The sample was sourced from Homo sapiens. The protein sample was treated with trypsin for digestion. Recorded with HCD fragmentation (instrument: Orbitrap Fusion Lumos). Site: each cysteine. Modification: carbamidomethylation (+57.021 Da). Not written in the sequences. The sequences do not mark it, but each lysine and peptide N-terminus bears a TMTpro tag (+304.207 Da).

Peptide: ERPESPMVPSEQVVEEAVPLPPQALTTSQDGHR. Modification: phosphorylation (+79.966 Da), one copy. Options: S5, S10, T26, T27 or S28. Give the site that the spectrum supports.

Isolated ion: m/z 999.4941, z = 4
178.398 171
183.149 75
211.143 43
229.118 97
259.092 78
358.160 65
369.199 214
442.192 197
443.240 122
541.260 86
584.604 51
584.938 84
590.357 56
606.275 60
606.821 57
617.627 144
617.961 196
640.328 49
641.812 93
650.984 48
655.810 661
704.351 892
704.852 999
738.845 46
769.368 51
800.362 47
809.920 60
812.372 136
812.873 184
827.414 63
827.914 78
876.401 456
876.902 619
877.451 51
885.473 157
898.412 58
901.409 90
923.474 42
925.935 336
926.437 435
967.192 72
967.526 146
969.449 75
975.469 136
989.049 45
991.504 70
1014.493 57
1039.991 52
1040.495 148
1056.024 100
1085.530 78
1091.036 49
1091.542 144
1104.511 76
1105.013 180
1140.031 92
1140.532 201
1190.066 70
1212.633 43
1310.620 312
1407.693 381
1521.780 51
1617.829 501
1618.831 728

The modification is located at S5, i.e. ERPES(ph)PMVPSEQVVEEAVPLPPQALTTSQDGHR. The ion evidence from b7^2 at 606.275 and b8^2 at 655.810 matches a modified S5 and not a modification on S10. It is S5, and not T26, that fits b8^2 at 655.810, b12^2 at 876.401 and y15 at 1617.829. Ion evidence (b8^2 at 655.810, b12^2 at 876.401 and y15 at 1617.829) fits S5, not T27.

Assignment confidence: very strong
Annotated peaks: 183.149: internal PL-CO, 211.143: internal PL, 229.118: internal VE, 259.092: internal EE, 358.160: internal VEE, 369.199: y3, 442.192: internal PSEQ, 443.240: b5-H3PO4^2, 541.260: internal PSEQV, 590.357: b2, 606.275: b7^2, 606.821: b8-H3PO4^2, 640.328: internal PSEQVV, 655.810: b8^2, 738.845: b10-H2O^2, 800.362: y7, 812.372: b11^2, 812.873: b11^2 iso1, 827.414: b12-H3PO4^2, 827.914: b12-H3PO4^2 iso1, 876.401: b12^2, 876.902: b12^2 iso1, 885.473: b5-H3PO4, 901.409: y8, 925.935: b13^2, 926.437: b13^2 iso1, 975.469: b14^2, 1014.493: y9, 1039.991: b15^2, 1085.530: y10, 1091.036: b17-H3PO4^2, 1104.511: b16^2, 1105.013: b16^2 iso1, 1140.031: b17^2, 1140.532: b17^2 iso1, 1212.633: b8-H3PO4, 1310.620: b8, 1617.829: y15, 1618.831: y15 iso1